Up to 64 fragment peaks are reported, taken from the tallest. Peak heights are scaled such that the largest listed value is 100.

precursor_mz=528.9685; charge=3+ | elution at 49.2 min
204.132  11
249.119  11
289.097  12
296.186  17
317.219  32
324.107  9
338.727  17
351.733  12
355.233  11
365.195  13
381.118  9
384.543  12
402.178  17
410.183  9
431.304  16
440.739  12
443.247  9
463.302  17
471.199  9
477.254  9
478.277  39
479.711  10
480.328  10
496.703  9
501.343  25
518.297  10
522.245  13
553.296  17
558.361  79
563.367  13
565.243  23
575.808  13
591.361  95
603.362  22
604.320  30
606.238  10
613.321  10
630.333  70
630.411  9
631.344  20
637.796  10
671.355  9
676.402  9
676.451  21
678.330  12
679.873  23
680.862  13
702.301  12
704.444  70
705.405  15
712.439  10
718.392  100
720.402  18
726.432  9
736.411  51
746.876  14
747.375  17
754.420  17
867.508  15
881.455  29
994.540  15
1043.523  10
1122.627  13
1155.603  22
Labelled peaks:
204.132  y(2) +GK
317.219  y(3) +I
501.343  y(5) +AI
558.361  y(6) +G
718.392  y(7) +C(cam)
881.455  y(8) +Y
994.540  y(9) +I
630.333  y(11)^2 +HQ
679.873  y(12)^2 +V
736.411  y(13)^2 +L
463.302  b(4)
591.361  b(5) +Q
296.186  b(5)^2
704.444  b(6) +I
867.508  b(7) +Y
1155.603  b(10) +C(cam)GA
553.296  y(10)-17^2
671.355  y(12)-17^2
563.367  a(5)
676.451  a(6)
289.097  int C(cam)GA
355.233  int GAII
365.195  int VHQ
402.178  int C(cam)GAI
478.277  int LVHQ
565.243  int QIYC(cam)
First choice: ILVHQIYC(cam)GAIIGK
Reliability: 0.99
Other contenders: -
Mods: carbamidomethylation on C8
Elemental formula: C73H121N19O18S
Calculated monoisotopic mass: 1583.8858 Da
Share of listed intensity explained: 64%
Bonds covered: 12 of 13
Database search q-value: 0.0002
Observed mass: 1583.884 Da

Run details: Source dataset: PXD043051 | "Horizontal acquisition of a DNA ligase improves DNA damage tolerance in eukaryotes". In terms of species, the sample is from Adineta vaga. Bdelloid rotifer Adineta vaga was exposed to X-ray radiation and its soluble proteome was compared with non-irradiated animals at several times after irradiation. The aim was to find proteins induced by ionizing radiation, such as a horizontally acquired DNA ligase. The sample: material: whole animal soluble protein extract. Peptides were generated by digestion with trypsin. Tandem mass spectra were obtained on timsTOF Pro.